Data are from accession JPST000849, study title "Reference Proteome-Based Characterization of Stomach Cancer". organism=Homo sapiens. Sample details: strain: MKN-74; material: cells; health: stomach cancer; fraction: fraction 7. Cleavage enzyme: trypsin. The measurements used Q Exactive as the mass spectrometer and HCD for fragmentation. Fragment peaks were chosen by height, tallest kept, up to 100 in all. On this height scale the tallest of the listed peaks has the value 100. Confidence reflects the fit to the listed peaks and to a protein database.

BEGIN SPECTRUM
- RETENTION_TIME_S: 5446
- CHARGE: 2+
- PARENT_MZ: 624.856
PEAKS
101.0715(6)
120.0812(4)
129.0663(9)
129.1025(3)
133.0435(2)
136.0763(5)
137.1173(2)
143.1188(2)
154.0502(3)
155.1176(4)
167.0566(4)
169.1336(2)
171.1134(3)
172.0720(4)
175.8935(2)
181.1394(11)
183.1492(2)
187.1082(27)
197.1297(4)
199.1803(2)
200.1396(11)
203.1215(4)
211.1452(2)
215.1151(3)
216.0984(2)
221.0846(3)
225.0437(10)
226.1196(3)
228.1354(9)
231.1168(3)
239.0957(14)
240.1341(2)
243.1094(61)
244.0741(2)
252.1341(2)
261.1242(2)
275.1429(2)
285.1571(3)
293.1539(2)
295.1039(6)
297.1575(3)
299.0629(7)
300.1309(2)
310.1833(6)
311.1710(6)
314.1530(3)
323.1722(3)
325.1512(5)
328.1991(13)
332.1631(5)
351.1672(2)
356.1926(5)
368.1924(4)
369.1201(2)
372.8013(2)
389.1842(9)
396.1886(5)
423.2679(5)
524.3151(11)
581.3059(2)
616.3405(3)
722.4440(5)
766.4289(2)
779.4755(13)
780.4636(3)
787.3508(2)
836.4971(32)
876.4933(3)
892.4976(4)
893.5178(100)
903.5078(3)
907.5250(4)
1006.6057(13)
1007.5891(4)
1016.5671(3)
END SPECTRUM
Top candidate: AGNLGGGVVTIER[Label:13C(6)]
Probability correct: 0.99
Modifications: a heavy SILAC label on R13
Chemical formula: C46[13C]6H91N17O18
Theoretical neutral mass: 1247.6929 Da
Peaks accounted for:
- 181.1394: y1
- 310.1833: y2
- 423.2679: y3
- 524.3151: y4
- 779.4755: y7
- 836.4971: y8
- 893.5178: y9
- 1006.6057: y10
- 129.0663: b2
- 243.1094: b3
- 356.1926: b4
- 293.1539: y2-NH3
- 876.4933: y9-NH3
- 396.1886: b5-NH3
- 101.0715: a2
- 215.1151: a3
- 328.1991: a4
- 616.3405: precursor-NH3 2+
- 143.1188: internal LG-CO
- 171.1134: internal LG
- 172.0720: internal GN
- 200.1396: internal NL-CO
- 228.1354: internal NL
- 285.1571: internal GNL